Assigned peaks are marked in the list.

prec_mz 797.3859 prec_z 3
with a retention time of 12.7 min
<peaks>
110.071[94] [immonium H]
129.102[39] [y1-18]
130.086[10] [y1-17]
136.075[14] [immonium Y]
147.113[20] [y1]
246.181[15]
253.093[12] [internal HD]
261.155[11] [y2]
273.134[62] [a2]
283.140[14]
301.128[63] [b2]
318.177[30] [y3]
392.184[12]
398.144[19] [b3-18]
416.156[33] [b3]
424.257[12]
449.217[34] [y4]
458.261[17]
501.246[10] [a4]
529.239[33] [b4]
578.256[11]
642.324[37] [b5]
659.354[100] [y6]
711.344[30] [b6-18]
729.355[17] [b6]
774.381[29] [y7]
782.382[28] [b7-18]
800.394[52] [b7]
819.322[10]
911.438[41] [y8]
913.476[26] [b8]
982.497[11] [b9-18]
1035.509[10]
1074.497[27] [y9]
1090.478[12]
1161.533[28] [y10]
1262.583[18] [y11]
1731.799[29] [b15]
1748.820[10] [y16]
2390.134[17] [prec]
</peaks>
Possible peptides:
* HYDLLSALSQTSYHDPIMGNK | 99%
Mods: none
Chemical formula: C105H160N28O34S
Error: -0.6 ppm
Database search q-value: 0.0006
Neutral mass: 2389.136 Da

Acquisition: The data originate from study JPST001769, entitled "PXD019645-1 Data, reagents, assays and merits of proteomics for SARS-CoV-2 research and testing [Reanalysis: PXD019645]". The digestion used trypsin. The data come from Orbitrap Fusion Lumos.